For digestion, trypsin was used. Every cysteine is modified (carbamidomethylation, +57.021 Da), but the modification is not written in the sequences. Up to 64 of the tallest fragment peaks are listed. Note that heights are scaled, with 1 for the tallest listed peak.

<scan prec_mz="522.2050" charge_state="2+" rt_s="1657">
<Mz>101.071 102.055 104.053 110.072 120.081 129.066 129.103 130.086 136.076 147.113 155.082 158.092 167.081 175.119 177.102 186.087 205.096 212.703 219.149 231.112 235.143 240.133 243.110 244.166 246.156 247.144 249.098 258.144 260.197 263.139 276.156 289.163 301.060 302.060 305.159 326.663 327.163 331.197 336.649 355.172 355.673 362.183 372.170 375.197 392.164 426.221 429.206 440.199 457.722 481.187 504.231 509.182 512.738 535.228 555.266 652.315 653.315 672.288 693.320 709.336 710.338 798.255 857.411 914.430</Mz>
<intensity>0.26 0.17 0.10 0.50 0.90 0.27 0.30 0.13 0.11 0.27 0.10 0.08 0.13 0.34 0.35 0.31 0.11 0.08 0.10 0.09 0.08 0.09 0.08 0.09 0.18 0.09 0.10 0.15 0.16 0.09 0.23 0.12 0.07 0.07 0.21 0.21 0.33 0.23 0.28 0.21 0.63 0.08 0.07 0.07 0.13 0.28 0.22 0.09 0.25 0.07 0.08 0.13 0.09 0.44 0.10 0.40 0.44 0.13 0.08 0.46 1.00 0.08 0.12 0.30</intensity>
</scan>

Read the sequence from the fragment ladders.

At charge 2+, a precursor m/z of 522.2050 gives a neutral mass of 1042.395 Da.

y series (read from the C-terminus; start 19.018, water plus a proton):
y1 175.119: +156.101 = R
y2 246.156: +71.037 = A
y3 375.197: +129.041 = E
y4 535.228: +160.031 = C(+57.02)
y5 672.288: +137.060 = H
What remains between the final y ion and the whole peptide (MH+)? 371.11 = a stretch that the mass alone does not identify

b series, N-terminal residue first, counted from a proton (1.007):
b? 509.182: +508.175 = a stretch that the mass alone does not identify
b? 798.255: +289.073 = possibly C(+57.02) + E
From the last b ion to the whole peptide (MH+ - H2O): 227.14 = possibly A + R, or L/I + N, or Q + V

Result: <gap 371.11>HCEAR, incomplete where a mass is shown.

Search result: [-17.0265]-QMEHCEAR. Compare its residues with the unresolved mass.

371.11: [-17.0265]-QME, 371.115 by calculation
Peptide mass: 1042.396 Da (calculated).

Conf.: near certain
Peaks accounted for:
- 101.07: imm. Q
- 102.06: imm. E
- 104.05: imm. M
- 110.07: imm. H
- 158.09: y1-NH3
- 175.12: y1
- 246.16: y2
- 336.65: y5^2
- 375.20: y3
- 392.16: y6-H2O^2
- 481.19: a4
- 509.18: b4
- 535.23: y4
- 672.29: y5
- 798.26: b6
Another precursor seems to contribute: GAGFGPEHNR (2+), giving b2 129.07, b3 186.09, y2 289.16, y3 426.22, y4 555.27, y5 652.32, y6 709.34